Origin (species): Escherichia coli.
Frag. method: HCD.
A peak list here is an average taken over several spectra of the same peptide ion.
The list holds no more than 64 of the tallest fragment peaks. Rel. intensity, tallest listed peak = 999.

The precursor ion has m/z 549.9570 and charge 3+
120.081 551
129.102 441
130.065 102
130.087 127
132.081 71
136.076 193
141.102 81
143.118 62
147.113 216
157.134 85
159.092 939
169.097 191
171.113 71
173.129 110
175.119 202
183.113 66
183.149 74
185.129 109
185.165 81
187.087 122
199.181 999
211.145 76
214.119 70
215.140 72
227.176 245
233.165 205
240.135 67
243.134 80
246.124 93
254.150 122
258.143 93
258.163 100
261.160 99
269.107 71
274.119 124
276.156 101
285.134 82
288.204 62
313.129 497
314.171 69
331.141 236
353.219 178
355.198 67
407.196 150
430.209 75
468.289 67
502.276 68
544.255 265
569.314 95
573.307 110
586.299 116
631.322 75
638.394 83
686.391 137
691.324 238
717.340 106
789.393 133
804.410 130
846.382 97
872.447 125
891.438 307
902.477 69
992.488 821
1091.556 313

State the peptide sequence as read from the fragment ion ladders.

The precursor appears at m/z 549.9570 with charge 3+; its neutral mass is 1646.849 Da.

y series read C-terminus first; origin at water plus a proton (19.018):
y1 147.113: +128.095 = K
y2 276.156: +129.043 = E
y3 407.196: +131.040 = M
y4 544.255: +137.059 = H
y5 691.324: +147.069 = F
y6 804.410: +113.086 = L/I
y7 891.438: +87.028 = S
y8 992.488: +101.050 = T
y9 1091.556: +99.068 = V
From the end of the y ladder to the whole peptide (MH+): 556.30 = an unassigned stretch

Reading, N- to C-terminus: <556.30>VTSLFHMEK (unresolved stretches are given as masses). Read L as L or I.

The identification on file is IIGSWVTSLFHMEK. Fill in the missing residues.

IIGSW accounts for the 556.30 gap (calc. 556.301).
Total: 1646.849 Da calculated, 1646.849 Da from the precursor.

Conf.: high
Ion assignments: imm F 120.081; y1-H2O 129.102; y1-NH3 130.087; IG-CO internal 143.118; y1 147.113; imm W 159.092; IG internal 171.113; a2 199.181; b2 227.176; LF-CO internal 233.165; SW-CO internal 246.124; y2-H2O 258.143; LF internal 261.160; HM internal 269.107; SW internal 274.119; y2 276.156; FH internal 285.134; GSW-H2O internal 313.129; GSW internal 331.141; b4-H2O 353.219; y3 407.196; GSWV internal 430.209; y4 544.255; y5 691.324; y6 804.410; y7 891.438; y8 992.488; y9 1091.556